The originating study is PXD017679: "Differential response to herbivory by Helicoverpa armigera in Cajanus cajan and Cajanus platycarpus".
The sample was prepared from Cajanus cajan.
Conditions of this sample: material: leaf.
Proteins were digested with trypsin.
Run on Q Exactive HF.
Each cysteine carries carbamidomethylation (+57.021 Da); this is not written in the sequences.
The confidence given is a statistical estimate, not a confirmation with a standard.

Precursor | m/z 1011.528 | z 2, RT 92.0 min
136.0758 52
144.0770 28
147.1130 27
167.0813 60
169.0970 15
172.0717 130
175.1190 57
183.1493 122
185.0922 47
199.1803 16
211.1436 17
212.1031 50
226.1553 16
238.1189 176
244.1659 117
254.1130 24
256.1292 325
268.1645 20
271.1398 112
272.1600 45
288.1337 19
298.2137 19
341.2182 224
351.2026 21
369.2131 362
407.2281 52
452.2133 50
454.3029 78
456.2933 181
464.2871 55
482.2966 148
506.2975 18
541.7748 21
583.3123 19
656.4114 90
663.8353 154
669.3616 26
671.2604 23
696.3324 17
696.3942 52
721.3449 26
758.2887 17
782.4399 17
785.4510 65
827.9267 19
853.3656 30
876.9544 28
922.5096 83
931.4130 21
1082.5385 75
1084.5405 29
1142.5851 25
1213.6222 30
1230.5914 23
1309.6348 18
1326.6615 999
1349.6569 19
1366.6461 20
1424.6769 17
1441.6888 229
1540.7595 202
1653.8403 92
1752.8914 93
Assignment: PSALIVDPFCHESIPLAR
Posterior probability: 0.99
Explained intensity: 78% | From protein: Glycosyltransferase (KK1_028154, A0A151S5H7) | Protein positions: 110-127 | Protein's organism: Cajanus cajan | Neutral mass: 2021.041 Da
Identified fragments:
175.1190: y1
456.2933: y4
656.4114: y6
785.4510: y7
922.5096: y8
1082.5385: y9
541.7748: y9++
1326.6615: y11
663.8353: y11++
1441.6888: y12
721.3449: y12++
1540.7595: y13
1653.8403: y14
185.0922: b2
256.1292: b3
369.2131: b4
482.2966: b5
696.3942: b7
1366.6461: b12
1309.6348: y11-NH3
167.0813: b2-H2O
238.1189: b3-H2O
351.2026: b4-H2O
464.2871: b5-H2O
341.2182: a4
454.3029: a5
183.1493: internal IP-CO
211.1436: internal IP
272.1600: internal SAL
298.2137: internal ALI
671.2604: internal PFCHE
758.2887: internal PFCHES